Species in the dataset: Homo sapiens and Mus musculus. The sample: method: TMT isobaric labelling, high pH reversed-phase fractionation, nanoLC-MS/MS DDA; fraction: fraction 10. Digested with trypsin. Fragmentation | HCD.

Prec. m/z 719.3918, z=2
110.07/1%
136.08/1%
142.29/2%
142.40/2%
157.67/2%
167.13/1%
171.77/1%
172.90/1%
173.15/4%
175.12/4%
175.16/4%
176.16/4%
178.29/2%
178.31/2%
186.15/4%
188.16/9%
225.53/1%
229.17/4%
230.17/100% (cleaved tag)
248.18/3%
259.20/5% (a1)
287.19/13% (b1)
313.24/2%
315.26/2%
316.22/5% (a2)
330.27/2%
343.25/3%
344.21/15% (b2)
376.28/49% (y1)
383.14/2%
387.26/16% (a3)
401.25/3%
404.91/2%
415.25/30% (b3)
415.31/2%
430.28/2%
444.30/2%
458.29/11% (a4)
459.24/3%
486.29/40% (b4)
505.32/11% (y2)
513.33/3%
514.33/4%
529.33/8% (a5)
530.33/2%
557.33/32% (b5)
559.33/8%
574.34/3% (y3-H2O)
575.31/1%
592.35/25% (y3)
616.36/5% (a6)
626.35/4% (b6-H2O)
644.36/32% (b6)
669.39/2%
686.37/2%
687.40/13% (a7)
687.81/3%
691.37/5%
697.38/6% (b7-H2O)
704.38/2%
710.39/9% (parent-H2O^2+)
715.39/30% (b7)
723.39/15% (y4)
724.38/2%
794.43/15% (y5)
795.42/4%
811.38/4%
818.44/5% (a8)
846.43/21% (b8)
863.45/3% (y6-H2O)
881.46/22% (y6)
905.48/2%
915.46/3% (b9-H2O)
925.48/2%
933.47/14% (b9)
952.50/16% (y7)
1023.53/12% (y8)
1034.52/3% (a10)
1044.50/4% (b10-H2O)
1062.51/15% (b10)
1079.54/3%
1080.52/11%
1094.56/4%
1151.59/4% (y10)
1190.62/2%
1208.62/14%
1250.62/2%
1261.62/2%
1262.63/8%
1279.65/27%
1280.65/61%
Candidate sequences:
1) (tmt)-GGAAASAMSEK(tmt) | 99%
Calculated mass: 1436.7699 Da | Precursor error: -0.6 ppm | Explained intensity: 71% | Bonds covered: 10 of 10 | Source protein: VPS35 endosomal protein-sorting factor-like (Vps35l, Q8BWQ6) | Protein positions: 147-157 | Protein's organism: Mus musculus | Order not shown by the fragments: none